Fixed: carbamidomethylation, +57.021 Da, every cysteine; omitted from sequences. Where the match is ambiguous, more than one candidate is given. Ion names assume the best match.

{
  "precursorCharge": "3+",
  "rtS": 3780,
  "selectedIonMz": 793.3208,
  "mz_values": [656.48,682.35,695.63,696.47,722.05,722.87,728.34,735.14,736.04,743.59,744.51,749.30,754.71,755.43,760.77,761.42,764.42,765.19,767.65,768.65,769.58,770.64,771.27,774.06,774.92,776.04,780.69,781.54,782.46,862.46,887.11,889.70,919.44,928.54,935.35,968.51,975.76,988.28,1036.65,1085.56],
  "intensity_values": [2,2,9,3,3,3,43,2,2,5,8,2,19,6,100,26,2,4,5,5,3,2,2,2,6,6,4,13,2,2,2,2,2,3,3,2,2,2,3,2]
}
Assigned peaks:
b14-H3PO4++: 695.63
b14++: 744.51
prec-H3PO4+++: 760.77
y15-H3PO4++: 781.54
y17++: 928.54
b18-H3PO4++: 935.35
y19-H3PO4++: 1036.65
y19++: 1085.56
Likeliest peptide: HAFS[Phospho]PVAS[Phospho]VESASGETLHS[Phospho]PK
ID confidence: 10%
Close rivals: HAFS[Phospho]PVASVESAS[Phospho]GETLHS[Phospho]PK, 10%; HAFS[Phospho]PVASVES[Phospho]ASGETLHS[Phospho]PK, 10%; HAFS[Phospho]PVASVESASGET[Phospho]LHS[Phospho]PK, 10%

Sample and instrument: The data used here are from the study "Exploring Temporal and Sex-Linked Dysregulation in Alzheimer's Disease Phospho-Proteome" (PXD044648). Source organism: Mus musculus. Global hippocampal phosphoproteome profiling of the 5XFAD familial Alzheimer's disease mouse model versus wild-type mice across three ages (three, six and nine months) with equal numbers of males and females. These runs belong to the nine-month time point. Experimental condition: material: hippocampus; time: 9 months of age; extract: TiO2-enriched phosphopeptides. Digestion: trypsin. Measured on LTQ Orbitrap Elite (CID). Fragment tolerance: 0.5 m/z.